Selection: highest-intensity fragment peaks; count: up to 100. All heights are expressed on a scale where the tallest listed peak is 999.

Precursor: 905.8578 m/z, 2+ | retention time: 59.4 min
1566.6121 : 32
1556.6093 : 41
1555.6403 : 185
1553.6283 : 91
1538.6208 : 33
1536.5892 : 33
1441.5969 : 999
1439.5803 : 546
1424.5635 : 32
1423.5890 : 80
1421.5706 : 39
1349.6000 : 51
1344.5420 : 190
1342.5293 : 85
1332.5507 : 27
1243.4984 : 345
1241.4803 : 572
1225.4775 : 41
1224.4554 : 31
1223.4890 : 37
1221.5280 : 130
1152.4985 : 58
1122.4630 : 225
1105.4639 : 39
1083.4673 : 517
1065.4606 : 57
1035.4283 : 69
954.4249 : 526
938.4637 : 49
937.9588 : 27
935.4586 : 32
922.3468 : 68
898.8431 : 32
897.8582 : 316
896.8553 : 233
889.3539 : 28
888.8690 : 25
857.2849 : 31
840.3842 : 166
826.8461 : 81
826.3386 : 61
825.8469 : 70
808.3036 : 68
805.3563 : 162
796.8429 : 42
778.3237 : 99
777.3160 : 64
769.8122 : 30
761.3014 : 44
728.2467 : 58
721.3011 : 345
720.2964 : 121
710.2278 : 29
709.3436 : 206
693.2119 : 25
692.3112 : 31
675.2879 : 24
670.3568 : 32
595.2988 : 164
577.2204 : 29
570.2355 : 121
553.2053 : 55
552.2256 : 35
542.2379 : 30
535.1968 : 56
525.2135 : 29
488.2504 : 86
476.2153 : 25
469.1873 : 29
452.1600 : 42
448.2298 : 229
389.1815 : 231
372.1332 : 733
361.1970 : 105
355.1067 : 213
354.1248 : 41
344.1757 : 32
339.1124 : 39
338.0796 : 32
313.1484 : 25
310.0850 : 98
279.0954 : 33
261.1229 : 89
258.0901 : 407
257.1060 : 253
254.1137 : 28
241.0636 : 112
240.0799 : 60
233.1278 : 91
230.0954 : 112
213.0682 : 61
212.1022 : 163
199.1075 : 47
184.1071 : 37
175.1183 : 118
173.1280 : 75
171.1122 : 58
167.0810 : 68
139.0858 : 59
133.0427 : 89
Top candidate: C(cam)PNPTC(cam)E(-h2o)NM(ox)NFSWR
Est. probability: 85%
Lower-ranked matches: something else, 15%
Molecular formula: C75H107N23O24S3
Monoisotopic mass: 1809.7021 Da
Matched intensity: 39%
Cleavages seen: 10 of 13
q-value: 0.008
Source protein: RNA-binding protein FUS (FUS, P35637)
Location: 428-441
Taxon: Homo sapiens
Observed mass: 1809.701 Da
Residues the ladder does not order: C6-M9
Peak labels: 133.0427 -> a1, 175.1183 -> y1, 230.0954 -> a2, 240.0799 -> b2-H2O, 258.0901 -> b2, 313.1484 -> int. NPT, 344.1757 -> y2-NH3, 354.1248 -> b3-H2O, 355.1067 -> b3-NH3, 361.1970 -> y2, 372.1332 -> b3, 448.2298 -> y3, 452.1600 -> b4-NH3, 469.1873 -> b4, 542.2379 -> a5, 552.2256 -> b5-H2O, 553.2053 -> b5-NH3, 570.2355 -> b5, 595.2988 -> y4, 692.3112 -> y5-NH3, 709.3436 -> y5, 720.2964 -> y11^2, 777.3160 -> y12^2, 825.8469 -> y13^2, 896.8553 -> parent-H2O^2, 1224.4554 -> y9-NH3, 1241.4803 -> y9, 1342.5293 -> y10, 1421.5706 -> y11-H2O, 1439.5803 -> y11, 1536.5892 -> y12-NH3, 1553.6283 -> y12

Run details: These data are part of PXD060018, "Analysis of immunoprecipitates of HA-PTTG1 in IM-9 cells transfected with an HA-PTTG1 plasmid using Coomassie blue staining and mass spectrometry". Sample species: Homo sapiens. Sample conditions: strain: IM-9; material: cells; genotype: overexpression of HA-PTTG1; treatment: anti-HA immunoprecipitation (bait HA-PTTG1); extract: anti-HA agarose immunoprecipitate, SDS-PAGE gel bands. The proteins underwent trypsin digestion. Data were collected with HCD fragmentation on LTQ Orbitrap.